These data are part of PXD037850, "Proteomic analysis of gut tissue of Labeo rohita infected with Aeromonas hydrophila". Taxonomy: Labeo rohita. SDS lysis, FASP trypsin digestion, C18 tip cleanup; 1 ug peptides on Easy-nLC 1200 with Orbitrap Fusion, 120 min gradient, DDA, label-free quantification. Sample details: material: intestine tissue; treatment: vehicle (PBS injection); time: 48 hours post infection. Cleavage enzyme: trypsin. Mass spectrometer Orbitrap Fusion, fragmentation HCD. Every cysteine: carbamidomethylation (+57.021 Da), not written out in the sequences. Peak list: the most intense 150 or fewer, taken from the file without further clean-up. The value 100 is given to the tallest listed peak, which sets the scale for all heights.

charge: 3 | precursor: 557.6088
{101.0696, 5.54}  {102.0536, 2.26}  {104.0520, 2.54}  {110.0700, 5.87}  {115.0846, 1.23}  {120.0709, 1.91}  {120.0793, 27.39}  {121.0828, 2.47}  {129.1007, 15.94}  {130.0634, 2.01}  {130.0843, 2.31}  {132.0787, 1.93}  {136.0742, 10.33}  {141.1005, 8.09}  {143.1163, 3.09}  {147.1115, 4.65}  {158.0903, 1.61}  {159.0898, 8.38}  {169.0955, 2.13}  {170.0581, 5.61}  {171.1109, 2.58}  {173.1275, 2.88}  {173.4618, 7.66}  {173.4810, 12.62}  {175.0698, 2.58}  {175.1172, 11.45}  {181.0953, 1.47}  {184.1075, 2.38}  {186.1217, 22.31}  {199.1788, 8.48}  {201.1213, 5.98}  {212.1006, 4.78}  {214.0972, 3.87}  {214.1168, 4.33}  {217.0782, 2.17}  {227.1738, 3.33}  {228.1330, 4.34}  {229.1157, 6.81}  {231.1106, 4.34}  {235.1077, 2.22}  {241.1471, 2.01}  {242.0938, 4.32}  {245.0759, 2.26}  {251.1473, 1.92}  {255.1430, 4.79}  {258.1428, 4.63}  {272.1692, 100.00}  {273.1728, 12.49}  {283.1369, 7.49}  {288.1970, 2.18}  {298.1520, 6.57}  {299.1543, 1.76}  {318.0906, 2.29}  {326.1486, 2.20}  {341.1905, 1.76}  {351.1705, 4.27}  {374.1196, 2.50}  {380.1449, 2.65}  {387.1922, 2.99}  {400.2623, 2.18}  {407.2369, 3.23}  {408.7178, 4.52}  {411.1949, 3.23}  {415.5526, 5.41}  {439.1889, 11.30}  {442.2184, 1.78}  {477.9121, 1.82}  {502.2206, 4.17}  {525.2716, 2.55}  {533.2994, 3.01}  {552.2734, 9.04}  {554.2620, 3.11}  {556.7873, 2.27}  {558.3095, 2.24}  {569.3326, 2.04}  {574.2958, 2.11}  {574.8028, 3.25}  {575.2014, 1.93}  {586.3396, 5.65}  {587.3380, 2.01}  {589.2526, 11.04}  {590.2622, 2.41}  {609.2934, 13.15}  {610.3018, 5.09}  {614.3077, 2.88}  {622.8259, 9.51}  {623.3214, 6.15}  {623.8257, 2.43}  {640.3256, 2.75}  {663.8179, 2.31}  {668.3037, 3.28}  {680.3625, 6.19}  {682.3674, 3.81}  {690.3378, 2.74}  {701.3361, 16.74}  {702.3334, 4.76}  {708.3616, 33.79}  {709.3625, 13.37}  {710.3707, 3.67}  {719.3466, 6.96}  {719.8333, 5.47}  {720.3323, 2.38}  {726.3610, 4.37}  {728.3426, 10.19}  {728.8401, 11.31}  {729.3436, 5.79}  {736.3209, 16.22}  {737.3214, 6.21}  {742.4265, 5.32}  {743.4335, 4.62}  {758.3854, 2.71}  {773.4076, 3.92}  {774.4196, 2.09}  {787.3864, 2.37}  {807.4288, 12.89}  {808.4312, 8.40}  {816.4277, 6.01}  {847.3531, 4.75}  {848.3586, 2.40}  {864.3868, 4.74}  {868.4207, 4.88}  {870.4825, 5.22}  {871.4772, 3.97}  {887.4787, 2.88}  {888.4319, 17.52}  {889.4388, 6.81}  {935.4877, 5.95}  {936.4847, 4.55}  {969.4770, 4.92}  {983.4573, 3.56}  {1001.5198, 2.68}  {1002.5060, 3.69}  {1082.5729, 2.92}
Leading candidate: DSVHIGVVQFSDDPR - 99%
Modified residues: none
Elemental formula: C72H111N21O25
Precursor mass error: -0.9 ppm
Intensity explained: 46%
Bond coverage: 11 of 14
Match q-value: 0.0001
Organism: Labeo rohita
Observed mass: 1669.805 Da
Residues the ladder does not order: D1-H4
Fragment matches: 175.1172 -> y1, 272.1692 -> y2, 387.1922 -> y3, 502.2206 -> y4, 589.2526 -> y5, 736.3209 -> y6, 439.1889 -> b4, 552.2734 -> b5, 609.2934 -> b6, 708.3616 -> b7, 807.4288 -> b8, 935.4877 -> b9, 158.0903 -> y1-NH3, 255.1430 -> y2-NH3, 847.3531 -> y7-NH3, 726.3610 -> y13-NH3++, 175.0698 -> a2, 411.1949 -> a4, 680.3625 -> a7, 143.1163 -> internal IG-CO, 171.1109 -> internal IG, 228.1330 -> internal VQ, 235.1077 -> internal FS, 251.1473 -> internal HI, 318.0906 -> internal SDD, 407.2369 -> internal VHIG, 101.0696 -> Imm-Q, 110.0700 -> Imm-H, 120.0793 -> Imm-F, 121.0828 -> Imm-F 13C, 273.1728 -> y2 13C, 610.3018 -> b6 13C, 709.3625 -> b7 13C, 710.3707 -> b7 13C2, 737.3214 -> y6 13C, 808.4312 -> b8 13C, 848.3586 -> y7-NH3 13C, 936.4847 -> b9 13C